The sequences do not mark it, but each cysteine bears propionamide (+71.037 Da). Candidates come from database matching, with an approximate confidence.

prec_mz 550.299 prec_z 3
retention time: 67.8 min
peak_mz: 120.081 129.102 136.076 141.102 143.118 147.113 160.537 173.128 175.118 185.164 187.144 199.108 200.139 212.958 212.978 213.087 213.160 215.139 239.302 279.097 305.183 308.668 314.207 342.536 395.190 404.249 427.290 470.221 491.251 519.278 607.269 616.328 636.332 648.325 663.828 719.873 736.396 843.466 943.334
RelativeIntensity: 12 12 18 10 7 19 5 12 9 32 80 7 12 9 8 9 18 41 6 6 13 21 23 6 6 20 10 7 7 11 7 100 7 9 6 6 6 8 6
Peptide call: TIVLYDTNLPDVSAK
Posterior probability: 99%
Lower-ranked matches: nothing close
Formula: C74H121N17O25 | Backbone bonds with an ion: 8 of 14 | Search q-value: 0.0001 | Source protein: Ketohexokinase (Fructokinase) (KHK, Q0II75) | Protein positions: 154-168 | Order not shown by the fragments: T1-I2, Y5-L9, S13-A14
Assigned peaks: 129.102 -> y1-H2O; 136.076 -> immonium Y; 147.113 -> y1; 185.164 -> internal IV-CO; 187.144 -> a2; 200.139 -> y2-H2O; 213.087 -> internal PD; 213.160 -> internal IV; 215.139 -> b2; 279.097 -> internal YD; 305.183 -> y3; 308.668 -> y6 2+; 314.207 -> b3; 404.249 -> y4; 427.290 -> b4; 470.221 -> internal PDVSA; 491.251 -> internal VLYD; 519.278 -> y5; 616.328 -> y6

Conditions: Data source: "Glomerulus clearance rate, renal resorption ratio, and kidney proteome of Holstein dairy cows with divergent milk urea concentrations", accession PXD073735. Sample source (organism): Bos taurus. Experimental condition: strain: German Holstein; material: kidney cortex and medulla; medium: total mixed ration, 15% crude protein. Digested with trypsin. Instrument of acquisition: Q Exactive HF.